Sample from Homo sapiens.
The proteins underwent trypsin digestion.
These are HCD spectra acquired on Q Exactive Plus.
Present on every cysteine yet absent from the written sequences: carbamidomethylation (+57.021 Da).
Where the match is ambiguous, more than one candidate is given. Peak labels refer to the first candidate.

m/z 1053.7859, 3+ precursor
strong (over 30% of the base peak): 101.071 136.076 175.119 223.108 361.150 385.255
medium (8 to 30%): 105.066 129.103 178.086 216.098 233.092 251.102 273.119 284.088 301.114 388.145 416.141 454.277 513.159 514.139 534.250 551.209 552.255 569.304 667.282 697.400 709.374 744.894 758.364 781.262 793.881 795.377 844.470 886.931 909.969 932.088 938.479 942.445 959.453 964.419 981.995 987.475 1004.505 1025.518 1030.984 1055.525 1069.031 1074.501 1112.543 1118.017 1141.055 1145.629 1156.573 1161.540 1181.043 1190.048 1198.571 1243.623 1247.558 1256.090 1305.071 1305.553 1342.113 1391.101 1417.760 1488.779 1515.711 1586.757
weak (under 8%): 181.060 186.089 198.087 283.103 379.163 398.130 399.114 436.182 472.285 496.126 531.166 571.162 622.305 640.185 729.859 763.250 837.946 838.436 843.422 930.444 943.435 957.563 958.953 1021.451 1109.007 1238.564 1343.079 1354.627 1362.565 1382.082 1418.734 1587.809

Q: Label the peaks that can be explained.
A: 175.119 [y1 +R], 385.255 [y3 +PL], 552.255 [y4 +S(+79.97)], 667.282 [y5 +D], 795.377 [y6 +K], 942.445 [y7 +F], 1055.525 [y8 +L], 1156.573 [y9 +T], 1243.623 [y10 +S], 622.305 [y10++], 729.859 [y12++ +SQ], 1515.711 [y13 +G], 758.364 [y13++], 1586.757 [y14 +A], 793.881 [y14++], 843.422 [y15++ +V], 886.931 [y16++ +S], 930.444 [y17++ +S], 958.953 [y18++ +G], 987.475 [y19++ +G], 1030.984 [y20++ +S], 1074.501 [y21++ +S], 1118.017 [y22++ +S], 1161.540 [y23++ +S], 1190.048 [y24++ +G], 1247.558 [y25++ +D], 1305.071 [y26++ +D], 1391.101 [y28++ +GD], 251.102 [b2 +YS], 379.163 [b3 +Q], 436.182 [b4 +G], 551.209 [b5 +D], 781.262 [b7 +DD], 454.277 [y4-H3PO4], 534.250 [y4-H2O], 569.304 [y5-H3PO4], 697.400 [y6-H3PO4], 844.470 [y7-H3PO4], 957.563 [y8-H3PO4], 1145.629 [y10-H3PO4], 1354.627 [y11-NH3], 1417.760 [y13-H3PO4], 709.374 [y13-H3PO4++], 1488.779 [y14-H3PO4], 744.894 [y14-H3PO4++], 837.946 [y16-H3PO4++], 909.969 [y18-H3PO4++], 938.479 [y19-H3PO4++], 981.995 [y20-H3PO4++], 1025.518 [y21-H3PO4++], 1069.031 [y22-H3PO4++], 1109.007 [y22-H2O++], 1112.543 [y23-H3PO4++], 1141.055 [y24-H3PO4++], 1181.043 [y24-H2O++], 1198.571 [y25-H3PO4++], 1238.564 [y25-H2O++], 1256.090 [y26-H3PO4++], 1342.113 [y28-H3PO4++], 1382.082 [y28-H2O++], 233.092 [b2-H2O], 361.150 [b3-H2O], 763.250 [b7-H2O], 223.108 [a2], 186.089 [int QG], 198.087 [int SQ-H2O], 216.098 [int SQ], 273.119 [int SQG], 301.114 [int QGD], 388.145 [int SQGD], 416.141 [int QGDD], 101.071 [imm(Q)], 136.076 [imm(Y)], 959.453 [y18++ 13C]

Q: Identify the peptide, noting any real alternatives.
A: YSQGDDDGSSSSGGSSVAGSQSTLFKDS(+79.97)PLR
Match confidence: 99%

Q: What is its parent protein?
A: SUN domain-containing protein 2 (SUN2, Q9UH99), residues 11 to 41.

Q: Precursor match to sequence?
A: Against the calculated m/z of 1053.7844, the error is +1.4 ppm.